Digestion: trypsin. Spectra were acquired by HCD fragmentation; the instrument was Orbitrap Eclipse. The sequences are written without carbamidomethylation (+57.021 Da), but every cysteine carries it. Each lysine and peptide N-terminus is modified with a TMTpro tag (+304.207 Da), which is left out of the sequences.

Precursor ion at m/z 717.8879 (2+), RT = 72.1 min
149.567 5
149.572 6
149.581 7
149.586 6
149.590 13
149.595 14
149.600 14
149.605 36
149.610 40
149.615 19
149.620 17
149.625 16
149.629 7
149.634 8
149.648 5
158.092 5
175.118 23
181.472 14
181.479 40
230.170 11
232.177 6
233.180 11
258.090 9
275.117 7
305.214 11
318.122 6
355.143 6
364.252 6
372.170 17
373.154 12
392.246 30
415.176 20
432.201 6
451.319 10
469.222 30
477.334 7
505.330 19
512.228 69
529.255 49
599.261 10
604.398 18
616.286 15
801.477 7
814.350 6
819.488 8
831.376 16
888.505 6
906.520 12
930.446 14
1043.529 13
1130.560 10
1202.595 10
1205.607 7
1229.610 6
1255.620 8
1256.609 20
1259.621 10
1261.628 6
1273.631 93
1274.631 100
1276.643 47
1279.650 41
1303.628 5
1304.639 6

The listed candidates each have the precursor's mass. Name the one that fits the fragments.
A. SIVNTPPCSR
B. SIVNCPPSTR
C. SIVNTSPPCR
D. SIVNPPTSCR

The peptide is SIVNTSPPCR (C). Ion types: b and y; matched: 9 for A, 7 for B, 12 for C and 7 for D.

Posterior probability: 99%
Assignments:
y1-NH3: 158.092
y1: 175.118
whole tag: 305.214
y2-NH3: 318.122
internal-PPC: 355.143
a1: 364.252
b1: 392.246
y3-NH3: 415.176
y3: 432.201
a2: 477.334
b2: 505.330
y4-NH3: 512.228
y4: 529.255
y5-NH3: 599.261
b3: 604.398
y5: 616.286
b5-H2O: 801.477
y7-NH3: 814.350
b5: 819.488
y7: 831.376
b6-H2O: 888.505
b6: 906.520
y8: 930.446
y9: 1043.529